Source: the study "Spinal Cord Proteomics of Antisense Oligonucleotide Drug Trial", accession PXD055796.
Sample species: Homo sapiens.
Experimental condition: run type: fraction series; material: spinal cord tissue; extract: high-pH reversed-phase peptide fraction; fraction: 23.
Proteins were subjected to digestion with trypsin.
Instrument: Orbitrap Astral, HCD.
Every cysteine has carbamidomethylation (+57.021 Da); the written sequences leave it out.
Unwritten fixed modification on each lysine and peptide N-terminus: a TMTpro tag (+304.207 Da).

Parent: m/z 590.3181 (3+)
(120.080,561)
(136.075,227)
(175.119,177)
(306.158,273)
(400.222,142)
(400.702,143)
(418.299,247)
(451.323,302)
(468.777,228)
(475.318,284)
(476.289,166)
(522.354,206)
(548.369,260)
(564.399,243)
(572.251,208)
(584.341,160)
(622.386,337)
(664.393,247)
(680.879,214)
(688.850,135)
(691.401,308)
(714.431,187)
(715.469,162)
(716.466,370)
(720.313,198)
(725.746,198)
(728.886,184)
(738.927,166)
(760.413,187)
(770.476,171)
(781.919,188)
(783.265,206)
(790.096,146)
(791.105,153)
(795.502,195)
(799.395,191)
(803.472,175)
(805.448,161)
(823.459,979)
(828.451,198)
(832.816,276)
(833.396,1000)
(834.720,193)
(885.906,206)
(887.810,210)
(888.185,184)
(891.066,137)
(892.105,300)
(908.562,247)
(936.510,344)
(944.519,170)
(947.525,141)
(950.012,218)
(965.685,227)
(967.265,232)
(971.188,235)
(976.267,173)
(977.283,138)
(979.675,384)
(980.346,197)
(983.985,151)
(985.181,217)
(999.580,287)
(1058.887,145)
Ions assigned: 175.12 y1 | 306.16 y2 | 720.31 y6 | 833.40 y7 | 418.30 b1 | 475.32 b2 | 622.39 b3 | 823.46 b5 | 572.25 y5-NH3 | 691.40 b4-H2O | 805.45 b5-H2O | 120.08 immonium F
Interpretation: LGFSNIIMPGEMR, probability 99%
Chemical formula: C72[13C]7H130N18[15N]2O21S2
Calculated monoisotopic mass: 1767.9336 Da
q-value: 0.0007
From protein: Dedicator of cytokinesis protein 4 (DOCK4, Q8N1I0)
Position in protein: 389-401
Residues whose order the peaks leave open: S4-N5, M8-E11